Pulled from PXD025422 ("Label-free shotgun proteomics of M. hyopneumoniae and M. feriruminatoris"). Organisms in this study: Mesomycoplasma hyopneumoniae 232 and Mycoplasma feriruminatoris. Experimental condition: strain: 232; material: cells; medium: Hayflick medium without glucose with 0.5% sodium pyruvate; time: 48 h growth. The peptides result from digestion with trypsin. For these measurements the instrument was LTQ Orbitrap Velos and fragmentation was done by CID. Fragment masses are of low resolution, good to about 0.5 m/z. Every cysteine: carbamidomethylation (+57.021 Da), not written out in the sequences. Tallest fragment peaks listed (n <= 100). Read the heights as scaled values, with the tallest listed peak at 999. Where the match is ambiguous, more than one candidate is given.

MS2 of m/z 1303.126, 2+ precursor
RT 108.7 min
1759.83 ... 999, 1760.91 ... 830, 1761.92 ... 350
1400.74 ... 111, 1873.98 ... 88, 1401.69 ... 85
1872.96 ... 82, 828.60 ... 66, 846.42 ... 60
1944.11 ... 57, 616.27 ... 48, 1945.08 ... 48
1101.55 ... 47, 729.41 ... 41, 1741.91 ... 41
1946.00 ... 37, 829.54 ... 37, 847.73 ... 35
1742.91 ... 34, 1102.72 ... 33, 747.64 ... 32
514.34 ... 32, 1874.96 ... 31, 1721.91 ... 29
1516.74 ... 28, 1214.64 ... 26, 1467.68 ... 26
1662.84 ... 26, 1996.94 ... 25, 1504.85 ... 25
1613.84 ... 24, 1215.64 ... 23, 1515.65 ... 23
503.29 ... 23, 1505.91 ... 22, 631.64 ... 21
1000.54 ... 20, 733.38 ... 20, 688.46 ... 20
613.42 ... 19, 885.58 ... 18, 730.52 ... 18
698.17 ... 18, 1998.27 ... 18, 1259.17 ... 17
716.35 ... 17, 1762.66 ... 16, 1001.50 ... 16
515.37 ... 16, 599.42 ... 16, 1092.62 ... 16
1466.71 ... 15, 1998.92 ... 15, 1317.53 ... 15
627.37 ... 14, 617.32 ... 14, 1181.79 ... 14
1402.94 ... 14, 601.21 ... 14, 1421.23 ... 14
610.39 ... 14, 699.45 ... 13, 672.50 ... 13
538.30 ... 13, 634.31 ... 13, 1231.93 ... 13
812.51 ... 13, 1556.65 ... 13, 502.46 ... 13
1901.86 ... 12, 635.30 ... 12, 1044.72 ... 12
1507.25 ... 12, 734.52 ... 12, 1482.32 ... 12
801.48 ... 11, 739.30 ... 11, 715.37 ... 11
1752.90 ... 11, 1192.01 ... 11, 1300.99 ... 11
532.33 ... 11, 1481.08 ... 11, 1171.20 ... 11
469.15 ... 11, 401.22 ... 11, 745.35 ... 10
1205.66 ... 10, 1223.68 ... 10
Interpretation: LVSQSFAIPFDGEITDFEAEDFK
Reliability: 0.99
Lower-ranked matches: n/a
PTMs: none; Elemental formula: C120H173N25O40; Monoisotopic mass: 2604.2272 Da; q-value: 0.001; Organism: Mesomycoplasma hyopneumoniae
Matched peaks:
ion	m/z
b7+	733.38
b7+ isotope	734.52
b8-H2O+	828.60
b8+	846.42
y8+	1000.54
y8+ isotope	1001.50
y9+	1101.55
y9+ isotope	1102.72
y10+	1214.64
y10+ isotope	1215.64
y12+	1400.74
y12+ isotope	1401.69
b14+	1504.85
b14+ isotope	1505.91
y13+	1515.65
y14+	1662.84
y15-H2O+	1741.91
y15+	1759.83
y15+ isotope	1760.91
y16+	1872.96
y16+ isotope	1873.98
y17+	1944.11
y17+ isotope	1945.08
b18+	1996.94